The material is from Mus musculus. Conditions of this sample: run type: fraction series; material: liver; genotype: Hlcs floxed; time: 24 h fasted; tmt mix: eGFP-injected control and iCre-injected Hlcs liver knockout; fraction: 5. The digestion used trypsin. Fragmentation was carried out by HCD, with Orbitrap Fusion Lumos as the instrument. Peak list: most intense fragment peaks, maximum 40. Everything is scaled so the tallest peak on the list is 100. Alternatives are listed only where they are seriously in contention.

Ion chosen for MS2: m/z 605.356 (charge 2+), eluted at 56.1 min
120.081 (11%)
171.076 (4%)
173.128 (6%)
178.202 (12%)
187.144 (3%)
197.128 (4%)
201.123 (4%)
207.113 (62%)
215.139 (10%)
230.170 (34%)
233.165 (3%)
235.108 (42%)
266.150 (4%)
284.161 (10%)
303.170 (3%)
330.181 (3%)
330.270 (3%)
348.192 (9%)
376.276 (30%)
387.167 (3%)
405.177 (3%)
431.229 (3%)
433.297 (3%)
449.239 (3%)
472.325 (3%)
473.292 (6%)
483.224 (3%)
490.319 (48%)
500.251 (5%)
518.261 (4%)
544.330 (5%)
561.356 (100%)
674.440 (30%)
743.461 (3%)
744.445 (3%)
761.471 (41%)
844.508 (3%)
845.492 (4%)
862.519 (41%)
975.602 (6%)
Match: SFITSIANK(+229.16) (prob. 99%)
PTMs: a TMT 6/10/11-plex tag on K9
Chemical formula: C52[13C]4H93N12[15N]O16
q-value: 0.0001
From protein: Dihydropyrimidine dehydrogenase [NADP(+)] (Dpyd, Q8CHR6)
Measured neutral mass: 1208.697 Da
Order taken from the database: S1-F2
Peak labels:
120.081 (11%) = imm. F
171.076 (4%) = n/a
173.128 (6%) = internal-SI-CO
178.202 (12%) = n/a
187.144 (3%) = internal-IT-CO
197.128 (4%) = internal-IT-H2O
201.123 (4%) = internal-SI
207.113 (62%) = a2
215.139 (10%) = internal-IT
230.170 (34%) = tag ion
233.165 (3%) = n/a
235.108 (42%) = b2
266.150 (4%) = n/a
284.161 (10%) = n/a
303.170 (3%) = n/a
330.181 (3%) = b3-H2O
330.270 (3%) = n/a
348.192 (9%) = b3
376.276 (30%) = y1
387.167 (3%) = n/a
405.177 (3%) = n/a
431.229 (3%) = b4-H2O
433.297 (3%) = n/a
449.239 (3%) = b4
472.325 (3%) = n/a
473.292 (6%) = y2-NH3
483.224 (3%) = n/a
490.319 (48%) = y2
500.251 (5%) = n/a
518.261 (4%) = b5-H2O
544.330 (5%) = y3-NH3
561.356 (100%) = y3
674.440 (30%) = y4
743.461 (3%) = y5-H2O
744.445 (3%) = y5-NH3
761.471 (41%) = y5
844.508 (3%) = y6-H2O
845.492 (4%) = y6-NH3
862.519 (41%) = y6
975.602 (6%) = y7